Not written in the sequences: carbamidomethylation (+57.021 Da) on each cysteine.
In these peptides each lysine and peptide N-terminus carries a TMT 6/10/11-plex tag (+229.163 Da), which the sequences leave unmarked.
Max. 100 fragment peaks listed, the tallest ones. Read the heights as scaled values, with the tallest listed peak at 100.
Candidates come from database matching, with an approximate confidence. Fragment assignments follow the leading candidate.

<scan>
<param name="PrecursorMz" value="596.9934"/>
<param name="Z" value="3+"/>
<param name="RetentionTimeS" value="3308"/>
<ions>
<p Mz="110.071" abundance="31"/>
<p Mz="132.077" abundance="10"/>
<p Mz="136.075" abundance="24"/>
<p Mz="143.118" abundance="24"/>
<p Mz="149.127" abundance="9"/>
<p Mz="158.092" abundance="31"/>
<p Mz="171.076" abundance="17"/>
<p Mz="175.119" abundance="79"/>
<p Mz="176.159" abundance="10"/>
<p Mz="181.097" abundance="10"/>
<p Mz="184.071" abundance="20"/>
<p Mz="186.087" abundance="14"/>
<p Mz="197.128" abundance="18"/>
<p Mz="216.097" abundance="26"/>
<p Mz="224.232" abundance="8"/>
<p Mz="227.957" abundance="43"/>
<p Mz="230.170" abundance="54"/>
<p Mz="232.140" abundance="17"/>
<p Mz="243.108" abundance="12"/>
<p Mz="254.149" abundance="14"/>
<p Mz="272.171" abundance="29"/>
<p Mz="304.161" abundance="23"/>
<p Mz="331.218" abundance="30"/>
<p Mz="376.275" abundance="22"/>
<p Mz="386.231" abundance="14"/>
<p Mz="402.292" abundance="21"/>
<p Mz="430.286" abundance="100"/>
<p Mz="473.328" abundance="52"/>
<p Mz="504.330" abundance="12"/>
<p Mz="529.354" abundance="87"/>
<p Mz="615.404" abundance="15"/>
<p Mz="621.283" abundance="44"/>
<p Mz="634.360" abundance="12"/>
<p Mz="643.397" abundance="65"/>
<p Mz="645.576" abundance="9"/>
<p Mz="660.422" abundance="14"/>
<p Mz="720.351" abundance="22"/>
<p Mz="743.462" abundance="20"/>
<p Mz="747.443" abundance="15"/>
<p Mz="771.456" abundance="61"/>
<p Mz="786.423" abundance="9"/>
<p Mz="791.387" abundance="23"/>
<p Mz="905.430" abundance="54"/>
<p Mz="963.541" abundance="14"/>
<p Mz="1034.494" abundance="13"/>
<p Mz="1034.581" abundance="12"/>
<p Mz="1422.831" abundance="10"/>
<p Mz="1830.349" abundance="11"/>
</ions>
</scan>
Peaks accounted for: 175.119 [y1 +R] | 304.161 [y2 +E] | 621.283 [y5 +STE] | 720.351 [y6 +V] | 791.387 [y7 +A] | 905.430 [y8 +N] | 331.218 [b1 +T] | 430.286 [b2 +V] | 529.354 [b3 +V] | 643.397 [b4 +N] | 771.456 [b5 +Q] | 158.092 [y1-NH3] | 402.292 [a2] | 615.404 [a4] | 743.462 [a5] | 186.087 [internal-NA] | 243.108 [internal-NQ] | 230.170 [intact tag]
Best hit: TVVNQLNAVSTEER 99%
Elemental formula: C72[13C]4H130N21[15N]O27 | Intensity explained: 59% | Backbone bonds with an ion: 11 of 13 | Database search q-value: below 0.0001 | Species: Drosophila melanogaster | Neutral mass: 1787.958 Da

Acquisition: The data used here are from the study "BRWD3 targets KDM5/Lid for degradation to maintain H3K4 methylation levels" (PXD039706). Sample species: Drosophila melanogaster. The sample: material: embryos; time: 18-24 h after egg laying; extract: anti-HA immunoprecipitation; mixed conditions: BRWD3-HA IP and Oregon-R control IP, 3 replicates each. Digested with trypsin. The instrument was Orbitrap Fusion, and the fragmentation method was HCD.